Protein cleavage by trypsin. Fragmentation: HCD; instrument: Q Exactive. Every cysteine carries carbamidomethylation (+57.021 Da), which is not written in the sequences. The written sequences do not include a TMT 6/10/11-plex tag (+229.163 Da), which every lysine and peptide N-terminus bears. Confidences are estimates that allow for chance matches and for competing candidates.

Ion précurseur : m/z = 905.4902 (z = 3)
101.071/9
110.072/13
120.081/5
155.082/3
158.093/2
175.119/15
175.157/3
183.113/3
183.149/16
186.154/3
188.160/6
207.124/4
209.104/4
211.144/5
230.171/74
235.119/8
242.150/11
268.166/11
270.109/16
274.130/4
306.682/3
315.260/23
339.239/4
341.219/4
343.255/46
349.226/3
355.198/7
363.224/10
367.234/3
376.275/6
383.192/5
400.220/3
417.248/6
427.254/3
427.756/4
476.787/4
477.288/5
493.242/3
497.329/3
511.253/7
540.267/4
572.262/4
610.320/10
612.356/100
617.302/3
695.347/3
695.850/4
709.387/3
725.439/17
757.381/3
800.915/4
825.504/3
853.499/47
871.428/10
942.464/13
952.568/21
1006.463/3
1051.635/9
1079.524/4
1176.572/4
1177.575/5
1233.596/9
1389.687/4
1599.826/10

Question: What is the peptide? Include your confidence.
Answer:
1) LPGDIQVVPIGVGPHANM[Oxidation]QELER - 0.99

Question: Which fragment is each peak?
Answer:
| m/z | ion |
|---|---|
| 612.356 | b4 |
| 230.171 | whole tag |
| 853.499 | b6 |
| 343.255 | b1 |
| 315.260 | a1 |
| 952.568 | b7 |
| 725.439 | b5 |
| 270.109 | int. PGD |
| 183.149 | int. PI-CO |
| 175.119 | y1 |
| 110.072 | imm. H |
| 942.464 | y8-CH4SO |
| 268.166 | int. PIG |
| 242.150 | int. IQ |
| 1599.826 | y15-CH4SO |
| 871.428 | y7-CH4SO |
| 610.320 | int. PGDIQV |
| 101.071 | imm. Q |
| 1233.596 | y11-CH4SO |
| 1051.635 | b8 |
| 235.119 | int. PH |
| 511.253 | int. PGDIQ |
| 417.248 | y3 |
| 383.192 | int. PGDI |
| 1177.575 | y10-CH4SO iso1 |
| 211.144 | int. PI |
| 1079.524 | y9-CH4SO |
| 572.262 | y9++ |
| 1389.687 | y13-CH4SO |
| 540.267 | y9-CH4SO++ |
| 209.104 | int. HA |
| 1176.572 | y10-CH4SO |
| 207.124 | int. PH-CO |
| 341.219 | int. IQV |
| 497.329 | b3 |
| 155.082 | int. PG |
| 825.504 | a6 |
| 400.220 | y3-NH3 |
| 757.381 | y6-CH4SO |
| 1006.463 | y8 |
| 367.234 | int. VPIG |
| 158.093 | y1-NH3 |

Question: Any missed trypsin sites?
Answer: No missed sites.

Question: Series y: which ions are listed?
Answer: y1, y3, y8 and y9.